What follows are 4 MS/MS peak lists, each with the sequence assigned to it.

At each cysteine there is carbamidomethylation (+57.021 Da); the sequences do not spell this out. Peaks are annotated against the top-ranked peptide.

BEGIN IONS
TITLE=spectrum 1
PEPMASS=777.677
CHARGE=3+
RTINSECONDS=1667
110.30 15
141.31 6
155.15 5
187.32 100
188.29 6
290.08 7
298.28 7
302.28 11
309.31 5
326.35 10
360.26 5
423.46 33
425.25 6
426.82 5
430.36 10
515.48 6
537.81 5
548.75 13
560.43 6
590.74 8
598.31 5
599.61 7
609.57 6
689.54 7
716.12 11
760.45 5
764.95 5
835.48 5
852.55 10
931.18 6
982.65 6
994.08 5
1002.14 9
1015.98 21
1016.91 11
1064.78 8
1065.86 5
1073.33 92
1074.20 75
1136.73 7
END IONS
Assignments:
187.32  y2 +PA
302.28  y3 +D
609.57  y6 +PPL
1136.73  y10
982.65  b9
548.75  b10++ +N
598.31  b11++ +V
1073.33  b19++
716.12  b19+++
141.31  b2-H2O
326.35  b4-H2O
425.25  b5-H2O
852.55  b8-NH3
110.30  immonium H
Top hit: GTQGVHCEINVDDCHPPLDPA [fairly confident, 85%]
Modified residues: only the fixed ones; Matched intensity: 52%; Bond coverage: 6 of 20; Measured neutral mass: 2330.009 Da; Peptide ends: one end was not made by the enzyme; Order not shown by the fragments: G1-I9, D12-H15, P16-L18, P20-A21

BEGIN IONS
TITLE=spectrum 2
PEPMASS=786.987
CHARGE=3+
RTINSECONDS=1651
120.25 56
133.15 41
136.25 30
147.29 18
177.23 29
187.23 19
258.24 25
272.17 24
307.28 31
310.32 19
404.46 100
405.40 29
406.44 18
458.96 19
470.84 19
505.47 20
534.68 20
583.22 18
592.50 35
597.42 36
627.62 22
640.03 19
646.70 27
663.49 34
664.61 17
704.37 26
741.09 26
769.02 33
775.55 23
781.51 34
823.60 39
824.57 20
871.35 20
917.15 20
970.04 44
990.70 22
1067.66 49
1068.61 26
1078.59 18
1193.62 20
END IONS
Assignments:
147.29  y1 +K
307.28  y2 +C
404.46  y3 +P
505.47  y4 +T
592.50  y5 +S
663.49  y6 +A
823.60  y7 +C
1067.66  y9 +DE
534.68  y9++
627.62  b6
1078.59  b9 +CQY
1193.62  b10 +D
597.42  b10++
704.37  b12++ +VD
769.02  b13++ +E
187.23  b2-H2O
177.23  a2
120.25  immonium F
136.25  immonium Y
405.40  y3 isotope
664.61  y6 isotope
824.57  y7 isotope
1068.61  y9 isotope
Top hit: GFN[Deamidated]GHLCQYDVDECASTPCK [fairly confident, 85%]
Modified residues: deamidation on N3; Matched intensity: 64%; Bond coverage: 12 of 19; Measured neutral mass: 2357.939 Da; Order not shown by the fragments: G1-L6, C7-Y9

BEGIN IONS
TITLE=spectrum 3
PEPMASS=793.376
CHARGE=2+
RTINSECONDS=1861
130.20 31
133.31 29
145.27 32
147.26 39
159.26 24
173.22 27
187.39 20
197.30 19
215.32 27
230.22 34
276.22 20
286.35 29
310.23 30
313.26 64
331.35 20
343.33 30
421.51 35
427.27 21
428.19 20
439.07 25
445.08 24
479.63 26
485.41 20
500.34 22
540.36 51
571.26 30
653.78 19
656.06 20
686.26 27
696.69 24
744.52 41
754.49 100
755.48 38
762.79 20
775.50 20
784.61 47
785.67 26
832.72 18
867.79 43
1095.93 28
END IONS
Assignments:
147.26  y1 +K
310.23  y2 +Y
540.36  y4 +TE
754.49  y6 +TL
867.79  y7 +L
173.22  b2 +N[Deamidated]G
230.22  b3 +G
331.35  b4 +T
130.20  y1-NH3
313.26  b4-H2O
145.27  a2
784.61  prec-H2O++
755.48  y6 isotope
Top hit: N[Deamidated]GGTCDLLTLTEYK [confident, 98%]
Modified residues: deamidation on N1; Matched intensity: 46%; Bond coverage: 8 of 13; Measured neutral mass: 1584.737 Da; Order not shown by the fragments: N1-G2, C5-L7, T9-L10, T11-E12

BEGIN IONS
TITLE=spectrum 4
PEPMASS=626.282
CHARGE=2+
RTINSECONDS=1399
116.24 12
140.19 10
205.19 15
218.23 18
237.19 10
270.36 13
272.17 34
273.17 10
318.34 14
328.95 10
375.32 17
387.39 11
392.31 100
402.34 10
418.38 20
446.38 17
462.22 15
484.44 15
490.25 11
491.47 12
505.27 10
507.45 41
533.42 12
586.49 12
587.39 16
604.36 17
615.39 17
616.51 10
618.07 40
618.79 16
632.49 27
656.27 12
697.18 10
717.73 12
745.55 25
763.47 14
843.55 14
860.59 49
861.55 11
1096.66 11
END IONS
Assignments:
392.31  y3 +GCR
507.45  y4 +N[Deamidated]
446.38  b3 +RCE
533.42  b4 +S
632.49  b5 +V
745.55  b6 +I
860.59  b7 +N[Deamidated]
318.34  y2-NH3
375.32  y3-NH3
490.25  y4-NH3
615.39  b5-NH3
843.55  b7-NH3
418.38  a3
861.55  b7 isotope
Top hit: RCESVIN[Deamidated]GCR [confident, 99%]
Modified residues: deamidation on N7; Matched intensity: 50%; Bond coverage: 5 of 9; Measured neutral mass: 1250.549 Da; Order not shown by the fragments: R1-E3, G8-R10

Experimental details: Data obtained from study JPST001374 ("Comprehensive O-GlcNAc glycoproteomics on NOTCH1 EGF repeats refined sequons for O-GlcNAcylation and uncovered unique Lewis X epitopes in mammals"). The biological material was derived from Mus musculus. Proteins were subjected to digestion with trypsin. Acquired on Orbitrap Fusion with HCD. Low-resolution MS/MS; allow 0.5 m/z on fragment masses.